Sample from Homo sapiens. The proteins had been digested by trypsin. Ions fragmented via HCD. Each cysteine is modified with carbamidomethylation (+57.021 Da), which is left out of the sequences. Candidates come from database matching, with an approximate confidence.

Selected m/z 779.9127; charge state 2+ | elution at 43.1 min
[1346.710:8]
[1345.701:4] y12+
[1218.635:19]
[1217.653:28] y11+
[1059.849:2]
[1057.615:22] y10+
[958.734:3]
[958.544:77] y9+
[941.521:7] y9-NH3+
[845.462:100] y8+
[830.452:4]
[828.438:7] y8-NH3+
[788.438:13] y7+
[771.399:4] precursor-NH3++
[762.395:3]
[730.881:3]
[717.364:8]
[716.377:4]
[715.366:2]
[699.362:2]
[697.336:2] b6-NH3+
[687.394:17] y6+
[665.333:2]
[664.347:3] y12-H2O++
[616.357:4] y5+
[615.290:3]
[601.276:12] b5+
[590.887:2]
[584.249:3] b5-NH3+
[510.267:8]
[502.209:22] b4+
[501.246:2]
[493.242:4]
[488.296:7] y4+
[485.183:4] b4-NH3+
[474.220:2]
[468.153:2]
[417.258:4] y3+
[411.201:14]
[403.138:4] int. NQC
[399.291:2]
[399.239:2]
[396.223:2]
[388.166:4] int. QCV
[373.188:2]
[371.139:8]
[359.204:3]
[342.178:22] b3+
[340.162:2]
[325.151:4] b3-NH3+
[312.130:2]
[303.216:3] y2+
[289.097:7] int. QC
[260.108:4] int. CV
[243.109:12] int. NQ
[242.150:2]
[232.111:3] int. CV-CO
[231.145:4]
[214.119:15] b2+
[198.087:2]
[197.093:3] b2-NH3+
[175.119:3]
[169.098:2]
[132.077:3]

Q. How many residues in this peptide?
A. 14 residues long.

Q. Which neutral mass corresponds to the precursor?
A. Using (m/z − 1.00728) × 2, the mass is 1557.811 Da.

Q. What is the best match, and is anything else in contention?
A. VNQCVIGTAQANRK (confident)

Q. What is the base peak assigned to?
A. Ion y8+ is the peak at m/z 845.462: the last 8 residues (GTAQANRK), charge 1+.

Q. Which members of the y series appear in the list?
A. y2, y3, y4, y5, y6, y7, y8, y9, y10, y11 and y12.

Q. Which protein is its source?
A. Kinesin-like protein KIFC1 (KIFC1, Q9BW19), residues 660 to 673.

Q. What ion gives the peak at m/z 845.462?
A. m/z 845.462 is identified as y8+, representing the last 8 residues (GTAQANRK), charge 1+.